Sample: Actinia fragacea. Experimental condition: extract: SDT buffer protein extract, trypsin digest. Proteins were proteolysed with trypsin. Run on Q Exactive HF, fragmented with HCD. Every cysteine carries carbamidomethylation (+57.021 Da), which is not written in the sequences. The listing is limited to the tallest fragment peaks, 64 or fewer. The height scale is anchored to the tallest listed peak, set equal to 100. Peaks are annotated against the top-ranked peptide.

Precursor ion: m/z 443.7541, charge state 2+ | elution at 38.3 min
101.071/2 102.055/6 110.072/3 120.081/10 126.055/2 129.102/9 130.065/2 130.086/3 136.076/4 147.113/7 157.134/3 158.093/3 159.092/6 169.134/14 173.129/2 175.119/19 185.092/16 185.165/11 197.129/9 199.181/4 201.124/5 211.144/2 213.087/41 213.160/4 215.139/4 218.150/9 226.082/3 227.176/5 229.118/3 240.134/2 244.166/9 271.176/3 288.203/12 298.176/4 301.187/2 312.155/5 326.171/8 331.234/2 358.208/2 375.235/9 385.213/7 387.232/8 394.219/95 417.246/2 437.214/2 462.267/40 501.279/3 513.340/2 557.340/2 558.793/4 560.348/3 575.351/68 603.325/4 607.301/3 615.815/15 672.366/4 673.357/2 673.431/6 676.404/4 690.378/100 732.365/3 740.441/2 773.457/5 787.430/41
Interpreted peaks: 175.119 y1, 288.203 y2, 375.235 y3, 462.267 y4, 575.351 y5, 690.378 y6, 787.430 y7, 394.219 y7 2+, 197.129 b2, 312.155 b3, 158.093 y1-NH3, 271.176 y2-NH3, 358.208 y3-NH3, 557.340 y5-H2O, 672.366 y6-H2O, 673.357 y6-NH3, 385.213 y7-H2O 2+, 169.134 a2, 173.129 int. LS-CO, 185.092 int. PD-CO, 201.124 int. LS, 213.087 int. PD, 229.118 int. DL, 326.171 int. PDL
What it could be:
1. VPDLSSLR (very strong)
Elemental formula: C38H67N11O13
Calculated monoisotopic mass: 885.4920 Da
Matched intensity: 73%
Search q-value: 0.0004
Residues the ladder does not order: none